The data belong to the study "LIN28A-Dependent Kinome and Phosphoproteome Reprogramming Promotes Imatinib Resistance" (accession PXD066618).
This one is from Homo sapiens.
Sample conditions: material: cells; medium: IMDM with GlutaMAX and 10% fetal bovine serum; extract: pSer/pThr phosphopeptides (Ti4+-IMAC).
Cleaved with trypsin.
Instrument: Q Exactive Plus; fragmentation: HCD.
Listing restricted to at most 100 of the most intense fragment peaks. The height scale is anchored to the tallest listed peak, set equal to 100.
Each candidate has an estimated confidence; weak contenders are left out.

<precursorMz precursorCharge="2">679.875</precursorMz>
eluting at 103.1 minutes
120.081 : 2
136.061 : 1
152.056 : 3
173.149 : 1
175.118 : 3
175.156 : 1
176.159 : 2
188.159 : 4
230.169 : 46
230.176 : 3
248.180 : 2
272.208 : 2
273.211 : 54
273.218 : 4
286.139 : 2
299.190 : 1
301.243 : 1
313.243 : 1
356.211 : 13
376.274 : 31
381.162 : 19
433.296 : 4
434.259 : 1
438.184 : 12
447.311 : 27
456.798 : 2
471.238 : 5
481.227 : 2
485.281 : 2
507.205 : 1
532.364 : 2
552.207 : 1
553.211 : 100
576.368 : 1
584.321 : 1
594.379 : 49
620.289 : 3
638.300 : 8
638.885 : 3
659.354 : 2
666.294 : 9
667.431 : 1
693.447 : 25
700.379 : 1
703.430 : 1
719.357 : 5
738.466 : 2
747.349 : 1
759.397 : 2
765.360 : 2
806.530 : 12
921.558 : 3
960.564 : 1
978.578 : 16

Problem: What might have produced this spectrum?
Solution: (+229.16)-C(+47.98)GDLVFAK(+229.16), 0.90

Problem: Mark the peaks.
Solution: {"imm(F)": 120.081, "intact tag": 230.169, "int(GDL)": 286.139, "y1": 376.274, "b1": 381.162, "b2": 438.184, "y2": 447.311, "b3": 553.211, "y3-H2O": 576.368, "y3": 594.379, "a4": 638.300, "b4": 666.294, "y4": 693.447, "b5-H2O": 747.349, "b5": 765.360, "y5": 806.530, "y6": 921.558, "y7-H2O": 960.564, "y7": 978.578}

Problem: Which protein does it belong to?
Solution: Hepatoma-derived growth factor (HDGF, P51858), residues 12 to 19.

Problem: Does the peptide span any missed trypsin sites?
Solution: No missed cleavages.

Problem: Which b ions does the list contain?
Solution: b1, b2, b3, b4 and b5.

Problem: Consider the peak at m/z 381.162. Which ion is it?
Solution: The ion b1 gives the peak at m/z 381.162; it corresponds to the first residue (C), charge 1+.